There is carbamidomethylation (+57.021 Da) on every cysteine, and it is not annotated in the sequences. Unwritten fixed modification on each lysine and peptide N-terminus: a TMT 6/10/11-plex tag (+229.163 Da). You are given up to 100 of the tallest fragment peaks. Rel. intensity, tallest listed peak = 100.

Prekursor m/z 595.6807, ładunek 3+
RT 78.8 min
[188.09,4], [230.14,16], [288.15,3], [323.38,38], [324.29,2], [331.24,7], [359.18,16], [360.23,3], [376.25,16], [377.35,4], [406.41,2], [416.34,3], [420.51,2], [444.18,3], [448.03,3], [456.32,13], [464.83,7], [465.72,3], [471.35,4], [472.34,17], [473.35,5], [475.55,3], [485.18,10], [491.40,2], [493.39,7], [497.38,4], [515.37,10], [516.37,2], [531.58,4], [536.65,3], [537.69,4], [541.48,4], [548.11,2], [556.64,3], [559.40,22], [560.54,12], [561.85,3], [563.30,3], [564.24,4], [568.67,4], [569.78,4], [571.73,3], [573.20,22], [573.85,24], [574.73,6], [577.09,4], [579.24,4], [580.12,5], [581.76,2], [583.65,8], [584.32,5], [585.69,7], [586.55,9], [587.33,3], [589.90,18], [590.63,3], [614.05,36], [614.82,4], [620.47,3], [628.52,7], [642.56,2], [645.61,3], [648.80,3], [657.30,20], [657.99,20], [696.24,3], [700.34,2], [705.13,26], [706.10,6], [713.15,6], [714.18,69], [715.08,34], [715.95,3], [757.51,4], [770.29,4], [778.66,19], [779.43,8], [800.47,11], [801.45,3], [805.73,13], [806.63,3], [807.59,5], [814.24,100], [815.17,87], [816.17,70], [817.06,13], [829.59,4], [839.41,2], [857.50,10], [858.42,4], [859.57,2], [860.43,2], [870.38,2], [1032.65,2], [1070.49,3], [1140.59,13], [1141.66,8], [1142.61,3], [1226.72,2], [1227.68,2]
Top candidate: EISPGSGPGEIRK (confidence 99%)
Modifications: only the fixed ones
Chemical formula: C72[13C]8H135N19[15N]2O24
Error: +0.3 ppm
Bond coverage: 7 of 12
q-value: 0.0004
Protein: Band 4.1-like protein 2 (EPB41L2, O43491)
Species: Homo sapiens
Measured neutral mass: 1784.020 Da
Residues whose order the peaks leave open: P4-S6, P8-E10, I11-R12
Assigned peaks: 323.38 y3^2, 331.24 a1, 359.18 b1, 360.23 b1 iso1, 376.25 y1, 377.35 y1 iso1, 464.83 y6^2, 472.34 b2, 473.35 b2 iso1, 493.39 y7^2, 515.37 y2-NH3, 516.37 y2-NH3 iso1, 559.40 b3, 589.90 prec-H2O^3, 614.05 y10^2, 657.30 y11^2, 705.13 y12-H2O^2 or b12^2, 714.18 y12^2, 757.51 y4-NH3, 800.47 b6, 801.45 b6 iso1, 857.50 b7, 858.42 b7 iso1, 1140.59 b10, 1141.66 b10 iso1, 1226.72 y10

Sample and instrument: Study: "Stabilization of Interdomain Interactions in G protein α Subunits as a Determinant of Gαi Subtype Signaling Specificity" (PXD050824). Sample organism: Homo sapiens. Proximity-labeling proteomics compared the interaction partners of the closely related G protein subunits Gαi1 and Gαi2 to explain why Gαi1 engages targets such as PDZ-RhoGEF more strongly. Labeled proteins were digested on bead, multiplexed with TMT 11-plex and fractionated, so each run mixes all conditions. Protease for the digest: trypsin. The mass spectrometer used was Orbitrap Fusion, with CID as the fragmentation method. Fragments were measured at unit resolution, so match them within 0.5 m/z.